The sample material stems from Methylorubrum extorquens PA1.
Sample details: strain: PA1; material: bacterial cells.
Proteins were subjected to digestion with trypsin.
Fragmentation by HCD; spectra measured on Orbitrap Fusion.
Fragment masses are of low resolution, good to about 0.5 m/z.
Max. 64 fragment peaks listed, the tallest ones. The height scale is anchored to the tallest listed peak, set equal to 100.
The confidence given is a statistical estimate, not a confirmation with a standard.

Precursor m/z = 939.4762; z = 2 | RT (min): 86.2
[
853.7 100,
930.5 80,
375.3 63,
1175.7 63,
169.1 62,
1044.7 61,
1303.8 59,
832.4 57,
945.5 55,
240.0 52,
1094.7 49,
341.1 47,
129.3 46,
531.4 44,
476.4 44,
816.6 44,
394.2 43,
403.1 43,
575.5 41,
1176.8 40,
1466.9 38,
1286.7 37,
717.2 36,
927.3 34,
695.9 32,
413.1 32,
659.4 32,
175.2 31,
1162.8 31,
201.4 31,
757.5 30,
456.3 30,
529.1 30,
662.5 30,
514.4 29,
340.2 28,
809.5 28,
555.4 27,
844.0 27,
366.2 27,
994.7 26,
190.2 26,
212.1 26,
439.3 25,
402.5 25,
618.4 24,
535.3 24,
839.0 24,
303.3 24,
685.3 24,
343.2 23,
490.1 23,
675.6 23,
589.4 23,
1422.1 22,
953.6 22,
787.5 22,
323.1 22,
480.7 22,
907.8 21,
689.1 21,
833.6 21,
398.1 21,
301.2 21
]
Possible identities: {"TAPAAYQMVLDQLATER": "99%"}
Mods: none
Calculated monoisotopic mass: 1876.9353 Da
Error: +1.4 ppm
Matched intensity: 40%
Bond coverage: 12 of 16
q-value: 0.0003
Precursor neutral mass: 1876.938 Da
Order taken from the database: T1-A2, P3-A4, A14-E16
Annotated peaks:
175.2  y1
323.1  b4-H2O
341.1  b4
394.2  b5-H2O
476.4  y4
575.5  b6
589.4  y5
675.6  a7
685.3  b7-H2O
717.2  y6
832.4  y7
833.6  y7 M+1
853.7  y15 2+
930.5  p-H2O 2+
945.5  y8
1044.7  y9
1175.7  y10
1176.8  y10 M+1
1303.8  y11
1466.9  y12